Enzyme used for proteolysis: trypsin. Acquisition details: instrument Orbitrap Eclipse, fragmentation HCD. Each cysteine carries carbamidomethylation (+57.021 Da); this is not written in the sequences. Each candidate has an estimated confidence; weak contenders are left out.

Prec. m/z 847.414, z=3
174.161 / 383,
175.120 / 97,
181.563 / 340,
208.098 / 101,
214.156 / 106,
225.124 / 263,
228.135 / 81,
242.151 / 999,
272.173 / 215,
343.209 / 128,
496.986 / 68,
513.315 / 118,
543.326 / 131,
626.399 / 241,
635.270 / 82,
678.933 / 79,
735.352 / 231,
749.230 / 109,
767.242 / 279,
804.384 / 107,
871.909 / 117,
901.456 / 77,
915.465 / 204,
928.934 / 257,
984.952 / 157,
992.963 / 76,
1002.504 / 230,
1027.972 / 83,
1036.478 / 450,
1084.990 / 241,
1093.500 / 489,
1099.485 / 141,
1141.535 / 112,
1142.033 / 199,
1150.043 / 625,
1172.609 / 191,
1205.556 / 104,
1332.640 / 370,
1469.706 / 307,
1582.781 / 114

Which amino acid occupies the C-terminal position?
It is arginine (R).

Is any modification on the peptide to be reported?
Yes, record acetylation on K12 and acetylation on K17.

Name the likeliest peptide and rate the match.
LQINSQNCIHCK[Acetyl]TCDIK[Acetyl]APR
Reliability: probable, 90%

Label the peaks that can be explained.
* 175.120 = y1
* 214.156 = a2
* 225.124 = b2-17
* 228.135 = internal IN
* 242.151 = b2
* 272.173 = y2
* 343.209 = y3
* 513.315 = y4
* 626.399 = y5
* 735.352 = y11^2
* 871.909 = y13^2
* 901.456 = y7
* 928.934 = y14^2
* 992.963 = y15^2
* 1002.504 = y8
* 1027.972 = y16-17^2
* 1036.478 = y16^2
* 1084.990 = y17-17^2
* 1093.500 = y17^2
* 1141.535 = y18-17^2
* 1142.033 = y18-17^2 iso1
* 1150.043 = y18^2
* 1172.609 = y9
* 1205.556 = y19-17^2
* 1332.640 = y10
* 1469.706 = y11
* 1582.781 = y12

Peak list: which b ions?
b2.

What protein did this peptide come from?
Probable electron transfer flavoprotein-ubiquinone oxidoreductase, mitochondrial (CIR2, Q08822), residues 593 to 612.

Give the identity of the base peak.
m/z 242.151 = b2; the first 2 residues (LQ), charge 1+.

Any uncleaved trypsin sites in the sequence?
No site was missed.